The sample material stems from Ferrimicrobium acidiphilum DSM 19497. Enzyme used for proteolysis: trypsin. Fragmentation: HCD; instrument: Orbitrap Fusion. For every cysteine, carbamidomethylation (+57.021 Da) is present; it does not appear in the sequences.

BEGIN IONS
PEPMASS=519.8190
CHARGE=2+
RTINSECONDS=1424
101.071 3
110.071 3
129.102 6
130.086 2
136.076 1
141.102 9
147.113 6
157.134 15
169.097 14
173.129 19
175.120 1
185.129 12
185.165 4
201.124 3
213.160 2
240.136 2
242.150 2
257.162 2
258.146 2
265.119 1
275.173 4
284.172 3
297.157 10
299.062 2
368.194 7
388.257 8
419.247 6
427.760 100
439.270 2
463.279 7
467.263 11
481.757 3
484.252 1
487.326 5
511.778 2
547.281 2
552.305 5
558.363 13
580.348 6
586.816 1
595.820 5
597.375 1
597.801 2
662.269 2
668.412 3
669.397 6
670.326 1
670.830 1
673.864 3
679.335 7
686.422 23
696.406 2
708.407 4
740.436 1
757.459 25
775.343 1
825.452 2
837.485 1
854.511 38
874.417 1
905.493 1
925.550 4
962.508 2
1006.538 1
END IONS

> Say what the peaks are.
| m/z | ion |
|---|---|
| 427.760 | y8++ |
| 854.511 | y8 |
| 757.459 | y7 |
| 686.422 | y6 |
| 157.134 | a2 |
| 169.097 | int(AP) |
| 558.363 | y5 |
| 185.129 | b2 |
| 467.263 | int(PAQAV) |
| 297.157 | int(PAQ) |
| 141.102 | int(AP-CO) |
| 388.257 | y3 |
| 463.279 | y9++ |
| 368.194 | int(APAQ) |
| 580.348 | int(PAQAVL) |
| 669.397 | y6-NH3 |
| 147.113 | y1 |
| 129.102 | y1-H2O |
| 419.247 | y8-NH3++ |
| 487.326 | y4 |
| 925.550 | y9 |
| 275.173 | y2 |
| 185.165 | int(VL-CO) |
| 101.071 | imm(Q) |
| 258.146 | y2-NH3 |
| 257.162 | y2-H2O |
| 130.086 | y1-NH3 |
| 242.150 | int(LQ) |
| 213.160 | int(VL) |
| 240.136 | int(APA) |
| 740.436 | y7-NH3 |
| 837.485 | y8-NH3 |

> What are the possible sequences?
IAPAQAVLQK
Estimated probability: 0.99

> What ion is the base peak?
Peak at m/z 427.760, assigned y8++: the last 8 residues (PAQAVLQK), charge 2+.

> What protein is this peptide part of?
Leucine-binding protein domain-containing protein (FEAC_09740, A0A0D8FYA6), residues 211 to 220.